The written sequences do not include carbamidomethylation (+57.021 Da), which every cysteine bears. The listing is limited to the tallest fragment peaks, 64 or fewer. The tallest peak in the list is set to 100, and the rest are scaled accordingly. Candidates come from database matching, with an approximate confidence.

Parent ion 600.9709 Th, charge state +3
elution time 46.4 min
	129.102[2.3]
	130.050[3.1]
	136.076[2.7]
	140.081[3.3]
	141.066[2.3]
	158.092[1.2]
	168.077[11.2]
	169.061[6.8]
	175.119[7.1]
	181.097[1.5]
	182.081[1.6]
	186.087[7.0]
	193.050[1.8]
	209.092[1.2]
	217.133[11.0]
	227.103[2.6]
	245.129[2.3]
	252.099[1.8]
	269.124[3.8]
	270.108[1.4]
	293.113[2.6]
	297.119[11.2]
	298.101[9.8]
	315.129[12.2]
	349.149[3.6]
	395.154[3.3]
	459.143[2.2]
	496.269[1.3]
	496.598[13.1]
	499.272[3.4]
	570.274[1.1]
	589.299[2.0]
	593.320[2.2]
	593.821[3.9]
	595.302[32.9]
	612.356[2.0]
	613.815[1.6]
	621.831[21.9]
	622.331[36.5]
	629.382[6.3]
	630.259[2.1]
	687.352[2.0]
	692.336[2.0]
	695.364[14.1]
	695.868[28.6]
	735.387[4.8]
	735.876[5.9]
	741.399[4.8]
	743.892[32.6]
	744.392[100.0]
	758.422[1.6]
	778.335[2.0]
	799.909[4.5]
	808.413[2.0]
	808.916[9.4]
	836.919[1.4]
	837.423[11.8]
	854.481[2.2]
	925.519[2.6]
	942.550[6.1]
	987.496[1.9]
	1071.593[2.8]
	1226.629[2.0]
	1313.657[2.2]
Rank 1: QGEPFGNEALELANRR
ID confidence: 99%
Modified residues: none; Molecular formula: C76H121N25O26; Calculated monoisotopic mass: 1799.8915 Da; Mass error: -0.3 ppm; Share of listed intensity explained: 39%; Bond coverage: 11 of 15; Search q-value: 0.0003; Protein's organism: Sordaria macrospora; Precursor neutral mass: 1799.891 Da
Explained peaks: 158.092 -> a2+, 168.077 -> b2-H2O+, 169.061 -> b2-NH3+, 175.119 -> y1+, 186.087 -> b2+, 209.092 -> internal EP-H2O, 217.133 -> internal PF-CO, 227.103 -> internal EP, 245.129 -> internal PF, 297.119 -> b3-H2O+, 298.101 -> b3-NH3+, 315.129 -> b3+, 395.154 -> b4-NH3+, 499.272 -> y4-NH3+, 593.320 -> y10++, 612.356 -> y5-NH3+, 621.831 -> y11++, 629.382 -> y5+, 695.364 -> y12++, 741.399 -> y6-NH3+, 743.892 -> y13++, 758.422 -> y6+, 808.413 -> y14++, 836.919 -> y15++, 854.481 -> y7-NH3+, 925.519 -> y8-NH3+, 942.550 -> y8+, 1071.593 -> y9+

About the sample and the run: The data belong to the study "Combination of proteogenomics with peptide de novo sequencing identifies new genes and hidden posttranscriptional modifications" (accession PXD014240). Species sampled: Sordaria macrospora. Conditions of this sample: strain: R19027 (wild type); genotype: wild type; genome: PRJNA391581; material: mycelium; time: 7 days; medium: BMM liquid medium; method: trypsin digestion, pH 8. The proteins were cleaved with trypsin.